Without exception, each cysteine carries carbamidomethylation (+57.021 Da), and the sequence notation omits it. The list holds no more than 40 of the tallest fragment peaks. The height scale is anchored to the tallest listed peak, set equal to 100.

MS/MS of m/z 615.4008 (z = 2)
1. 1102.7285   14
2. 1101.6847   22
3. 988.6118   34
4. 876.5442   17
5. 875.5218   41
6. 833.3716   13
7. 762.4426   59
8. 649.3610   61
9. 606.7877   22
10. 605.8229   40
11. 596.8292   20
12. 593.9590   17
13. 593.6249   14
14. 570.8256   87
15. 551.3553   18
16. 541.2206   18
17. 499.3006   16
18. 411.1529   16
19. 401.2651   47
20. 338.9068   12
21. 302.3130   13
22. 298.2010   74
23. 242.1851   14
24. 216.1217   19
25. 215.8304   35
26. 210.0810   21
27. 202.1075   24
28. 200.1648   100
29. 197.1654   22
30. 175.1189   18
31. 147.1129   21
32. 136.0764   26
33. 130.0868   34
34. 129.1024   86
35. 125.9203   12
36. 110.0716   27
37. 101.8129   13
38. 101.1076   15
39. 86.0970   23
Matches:
1. KLLIIGTTSRK, secure, 99%
Mods: none
Mass error: +0.3 ppm
Matched intensity: 36%
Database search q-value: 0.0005
Protein match: Vesicle-fusing ATPase (Nsf, P46460)
Position in protein: 639-649
Fragment assignments:
y(1)	147.11
y(6)	649.36
y(7)	762.44
y(8)	875.52
y(9)	988.61
y(10)	1101.68
y(10)(2+)	551.36
b(2)	242.19
y(1)-18	129.10
y(1)-17	130.09
a(1)	101.11
immonium L/I	86.10

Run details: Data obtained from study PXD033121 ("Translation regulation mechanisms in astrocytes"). Sample organism: Mus musculus. Cleaved with trypsin. Spectra from Q Exactive HF, fragmentation method HCD.